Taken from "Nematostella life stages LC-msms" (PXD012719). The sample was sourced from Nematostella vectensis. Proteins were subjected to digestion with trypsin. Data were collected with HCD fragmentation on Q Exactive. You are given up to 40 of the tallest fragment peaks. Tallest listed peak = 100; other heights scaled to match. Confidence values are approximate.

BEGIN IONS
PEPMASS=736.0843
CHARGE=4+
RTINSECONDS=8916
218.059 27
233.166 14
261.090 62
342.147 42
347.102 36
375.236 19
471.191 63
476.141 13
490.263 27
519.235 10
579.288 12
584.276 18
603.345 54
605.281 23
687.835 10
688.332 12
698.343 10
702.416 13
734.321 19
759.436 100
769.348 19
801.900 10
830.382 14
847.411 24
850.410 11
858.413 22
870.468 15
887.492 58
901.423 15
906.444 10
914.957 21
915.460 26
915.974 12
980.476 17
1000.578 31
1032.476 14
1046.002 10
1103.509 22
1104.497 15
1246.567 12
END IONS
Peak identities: y4 at 579.288; y6 +NH at 830.382; y7 +A at 901.423; y8 +M at 1032.476; y10 +DV at 1246.567; y11 2+ +K at 687.835; y14 2+ +NNI at 858.413; y15 2+ +I at 914.957; y16 2+ +M at 980.476; y17 2+ +M at 1046.002; y18 2+ +D at 1103.509; b2 +C(+57.02)G at 218.059; b3 +E at 347.102; b4 +E at 476.141; y5-H2O at 698.343; y15-NH3 2+ at 906.444; b19-H2O 2+ at 1104.497; y11 2+ iso1 at 688.332; y15 2+ iso1 at 915.460
Proposed sequence: C(+57.02)GEEFLDMMINNIKDVMANHQFER
How sure: 0.99
Mods: carbamidomethylation on C1
Elemental formula: C124H193N35O40S4
Monoisotopic mass: 2940.3027 Da
Explained intensity: 33%
Bond coverage: 14 of 23
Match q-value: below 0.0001
Measured neutral mass: 2940.308 Da
Order taken from the database: C1-G2, F5-L6, N11-I13, D15-V16, N19-H20, Q21-R24